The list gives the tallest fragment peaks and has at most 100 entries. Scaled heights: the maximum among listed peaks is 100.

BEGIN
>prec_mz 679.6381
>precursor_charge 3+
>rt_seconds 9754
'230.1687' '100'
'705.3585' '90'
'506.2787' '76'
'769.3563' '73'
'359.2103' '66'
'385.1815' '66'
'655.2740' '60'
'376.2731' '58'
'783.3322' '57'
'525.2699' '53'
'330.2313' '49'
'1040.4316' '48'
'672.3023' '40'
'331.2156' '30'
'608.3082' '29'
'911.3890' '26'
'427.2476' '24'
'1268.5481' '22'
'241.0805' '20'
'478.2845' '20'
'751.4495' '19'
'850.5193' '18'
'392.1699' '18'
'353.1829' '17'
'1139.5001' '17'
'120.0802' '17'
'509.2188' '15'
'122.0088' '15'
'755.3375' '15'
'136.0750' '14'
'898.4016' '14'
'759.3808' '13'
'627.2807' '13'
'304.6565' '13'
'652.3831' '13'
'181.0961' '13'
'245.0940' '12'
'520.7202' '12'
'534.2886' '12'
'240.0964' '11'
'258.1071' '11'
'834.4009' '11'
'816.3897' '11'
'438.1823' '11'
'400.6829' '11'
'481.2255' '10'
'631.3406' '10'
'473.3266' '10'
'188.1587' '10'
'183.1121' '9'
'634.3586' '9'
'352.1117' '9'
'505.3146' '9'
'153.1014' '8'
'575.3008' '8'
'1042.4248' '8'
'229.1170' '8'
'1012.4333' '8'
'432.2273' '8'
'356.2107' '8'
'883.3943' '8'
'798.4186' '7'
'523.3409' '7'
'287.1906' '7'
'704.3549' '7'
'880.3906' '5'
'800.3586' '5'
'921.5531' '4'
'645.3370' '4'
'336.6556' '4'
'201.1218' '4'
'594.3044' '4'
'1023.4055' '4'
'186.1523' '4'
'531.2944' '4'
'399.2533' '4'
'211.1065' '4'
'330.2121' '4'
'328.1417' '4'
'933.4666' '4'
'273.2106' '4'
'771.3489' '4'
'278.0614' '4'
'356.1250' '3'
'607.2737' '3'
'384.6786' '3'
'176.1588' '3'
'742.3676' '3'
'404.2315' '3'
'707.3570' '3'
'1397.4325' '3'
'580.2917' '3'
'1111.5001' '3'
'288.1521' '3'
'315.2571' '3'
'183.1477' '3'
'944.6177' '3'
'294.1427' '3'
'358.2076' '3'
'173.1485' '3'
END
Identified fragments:
y1+ +K[+229.1629]	376.2731
y2+ +C[+45.9877]	525.2699
y3+ +M[+15.9949]	672.3023
y3++	336.6556
y4+ +P	769.3563
y4++	385.1815
y5+ +E	898.4016
b1+ +[+229.1629]-E	359.2103
b2+ +F	506.2787
b3+ +C[+45.9877]	655.2740
b4+ +Q	783.3322
b5+ +Q	911.3890
b6+ +E	1040.4316
b7+ +V	1139.5001
b8+ +E	1268.5481
y3-CH4SO+	608.3082
y3-CH4SO++	304.6565
y3-NH3++	328.1417
y4-CH4SO+	705.3585
y4-CH4SO++	353.1829
y5-CH4SO+	834.4009
y5-H2O+	880.3906
y6-CH4SO+	933.4666
b6-NH3+	1023.4055
a1+	331.2156
a2+	478.2845
a3+	627.2807
a4+	755.3375
a5+	883.3943
a6+	1012.4333
a7+	1111.5001
int(EV-CO)	201.1218
int(EV-H2O)	211.1065
int(EV)	229.1170
int(QE-H2O)	240.0964
int(PM[+15.9949])	245.0940
int(QE)	258.1071
int(C[+45.9877]Q)	278.0614
imm(F)	120.0802
tag ion	230.1687
First choice: [+229.1629]-EFC[+45.9877]QQEVEPM[+15.9949]C[+45.9877]K[+229.1629] (secure, 99%)
Modifications: a TMT 6/10/11-plex tag on the N-terminus, methylthio (MMTS) blocking on C3, oxidation on M10, methylthio (MMTS) blocking on C11 and a TMT 6/10/11-plex tag on K12
Molecular formula: C79[13C]8H139N17[15N]2O26S5
Monoisotopic mass: 2035.8951 Da
Mass error: -1.3 ppm
Intensity explained: 68%
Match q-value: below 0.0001
Stretches of unproven order: none
Likely also present: [+229.1629]-DSVNNLC[+45.9877]SQYEEK[+229.1629] [z=3] - b2+ 432.2273, y2+ 505.3146, b3+ 531.2944, y3+ 634.3586, b4+ 645.3370, b5+ 759.3808

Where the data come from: The study's record names Mus musculus and Rattus norvegicus. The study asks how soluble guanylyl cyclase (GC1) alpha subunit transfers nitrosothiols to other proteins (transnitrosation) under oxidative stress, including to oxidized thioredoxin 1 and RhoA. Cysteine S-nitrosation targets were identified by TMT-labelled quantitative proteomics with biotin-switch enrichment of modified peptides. Proteins digested with trypsin, TMT 10-plex labelled, pooled, high-pH RP fractionated; biotinylated (formerly S-nitrosated) peptides enriched by avidin affinity; nano-LC C18 on Orbitrap, data-dependent CID MS/MS. The sample was digested using trypsin. Spectra from Q Exactive HF.